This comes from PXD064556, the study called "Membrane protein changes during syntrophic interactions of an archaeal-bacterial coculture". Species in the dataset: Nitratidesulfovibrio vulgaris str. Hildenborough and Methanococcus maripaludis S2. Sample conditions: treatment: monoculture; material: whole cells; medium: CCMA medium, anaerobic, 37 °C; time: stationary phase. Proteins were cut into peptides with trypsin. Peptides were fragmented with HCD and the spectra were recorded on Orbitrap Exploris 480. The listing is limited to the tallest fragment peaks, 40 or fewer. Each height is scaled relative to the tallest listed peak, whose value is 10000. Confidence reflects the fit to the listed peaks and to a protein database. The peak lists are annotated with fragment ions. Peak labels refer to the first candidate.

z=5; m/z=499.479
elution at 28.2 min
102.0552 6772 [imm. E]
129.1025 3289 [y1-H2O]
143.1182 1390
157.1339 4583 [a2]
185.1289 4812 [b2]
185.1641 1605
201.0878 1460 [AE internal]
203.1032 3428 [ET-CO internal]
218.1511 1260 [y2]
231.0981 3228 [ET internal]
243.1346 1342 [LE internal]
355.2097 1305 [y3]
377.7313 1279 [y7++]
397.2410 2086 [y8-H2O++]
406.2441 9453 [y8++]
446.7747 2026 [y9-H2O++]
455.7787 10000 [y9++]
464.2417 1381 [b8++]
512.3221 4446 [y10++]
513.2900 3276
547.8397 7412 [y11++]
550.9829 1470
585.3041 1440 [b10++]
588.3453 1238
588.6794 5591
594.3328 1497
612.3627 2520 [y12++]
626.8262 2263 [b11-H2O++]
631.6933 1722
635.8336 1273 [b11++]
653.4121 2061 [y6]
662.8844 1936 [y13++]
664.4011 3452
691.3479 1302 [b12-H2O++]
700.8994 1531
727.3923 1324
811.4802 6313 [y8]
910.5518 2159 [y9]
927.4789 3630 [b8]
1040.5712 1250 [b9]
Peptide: LAEDQKLELETEALVGTGKIHAK (99%)
Theoretical neutral mass: 2492.3486 Da; Intensity explained: 80%; Bonds covered: 13 of 22; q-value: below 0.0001; Protein: DNA-directed RNA polymerase subunit Rpo3 (rpoD, Q6LXM8); Protein positions: 99-121; Taxon: Methanococcus maripaludis; Observed mass: 2492.359 Da